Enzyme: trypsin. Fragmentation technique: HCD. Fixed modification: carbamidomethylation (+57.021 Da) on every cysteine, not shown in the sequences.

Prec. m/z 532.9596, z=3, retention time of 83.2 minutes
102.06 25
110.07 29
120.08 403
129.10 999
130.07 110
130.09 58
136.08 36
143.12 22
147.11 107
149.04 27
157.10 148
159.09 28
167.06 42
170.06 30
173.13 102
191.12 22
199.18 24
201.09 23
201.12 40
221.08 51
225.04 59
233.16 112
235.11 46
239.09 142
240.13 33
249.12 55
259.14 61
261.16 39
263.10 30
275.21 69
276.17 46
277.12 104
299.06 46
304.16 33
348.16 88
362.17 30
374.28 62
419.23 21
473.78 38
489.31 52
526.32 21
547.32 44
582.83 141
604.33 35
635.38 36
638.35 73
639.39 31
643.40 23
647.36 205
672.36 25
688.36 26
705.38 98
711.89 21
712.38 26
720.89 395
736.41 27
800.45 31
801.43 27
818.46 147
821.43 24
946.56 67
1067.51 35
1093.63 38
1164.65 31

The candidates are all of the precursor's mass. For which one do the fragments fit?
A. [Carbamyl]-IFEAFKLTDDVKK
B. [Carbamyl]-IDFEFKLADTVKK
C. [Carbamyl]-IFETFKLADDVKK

The answer is A.

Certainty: very strong
Explained peaks: {"E immonium": 102.06, "F immonium": 120.08, "a1+": 129.10, "y1-NH3+": 130.09, "y1+": 147.11, "b1+": 157.10, "internal EA": 201.09, "internal FE-CO": 249.12, "y2+": 275.21, "a2+": 276.17, "internal FE": 277.12, "b2+": 304.16, "internal FEA": 348.16, "y3+": 374.28, "y8++": 473.78, "y4+": 489.31, "y9++": 547.32, "y10++": 582.83, "y5+": 604.33, "y11-H2O++": 638.35, "y11++": 647.36, "y6-NH3+": 688.36, "y6+": 705.38, "y12-H2O++": 711.89, "y12-NH3++": 712.38, "y12++": 720.89, "y7-H2O+": 800.45, "y7-NH3+": 801.43, "y7+": 818.46, "y8+": 946.56, "y9+": 1093.63, "y10+": 1164.65}